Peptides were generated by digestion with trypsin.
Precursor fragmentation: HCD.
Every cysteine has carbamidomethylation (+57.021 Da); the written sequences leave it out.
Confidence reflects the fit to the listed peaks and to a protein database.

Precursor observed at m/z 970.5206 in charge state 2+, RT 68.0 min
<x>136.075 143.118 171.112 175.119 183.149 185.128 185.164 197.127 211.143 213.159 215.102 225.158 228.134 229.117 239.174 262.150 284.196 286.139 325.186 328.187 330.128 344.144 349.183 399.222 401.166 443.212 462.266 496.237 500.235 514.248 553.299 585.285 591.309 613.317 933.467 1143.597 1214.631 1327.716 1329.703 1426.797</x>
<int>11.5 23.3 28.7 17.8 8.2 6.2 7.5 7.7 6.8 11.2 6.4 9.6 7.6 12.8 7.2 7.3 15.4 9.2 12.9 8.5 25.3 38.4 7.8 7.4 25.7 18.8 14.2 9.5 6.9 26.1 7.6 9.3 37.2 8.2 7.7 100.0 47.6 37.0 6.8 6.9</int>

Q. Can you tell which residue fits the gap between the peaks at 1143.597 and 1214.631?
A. The observed gap, 71.034, agrees with the residue mass of alanine (A), 71.037.

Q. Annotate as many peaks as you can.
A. 175.119 [y1+], 262.150 [y2+], 349.183 [y3+], 462.266 [y4+], 591.309 [y5+], 933.467 [y8+], 1143.597 [y10+], 1214.631 [y11+], 1327.716 [y12+], 1426.797 [y13+], 171.112 [b2+], 284.196 [b3+], 399.222 [b4+], 514.248 [b5+], 613.317 [b6+], 496.237 [b5-H2O+], 143.118 [a2+], 183.149 [int PL-CO], 185.128 [int LA], 185.164 [int VI-CO], 211.143 [int PL], 213.159 [int VI], 215.102 [int DV], 228.134 [int LN], 229.117 [int ID], 325.186 [int PLN], 328.187 [int VID], 330.128 [int DDV], 344.144 [int IDD], 443.212 [int VIDD], 553.299 [int PLNLD]

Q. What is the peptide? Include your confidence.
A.
  AVIDDVLAPLNLDEISSR - high

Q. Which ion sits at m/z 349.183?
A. For m/z 349.183, the assignment is y3+: the last 3 residues (SSR), charge 1+.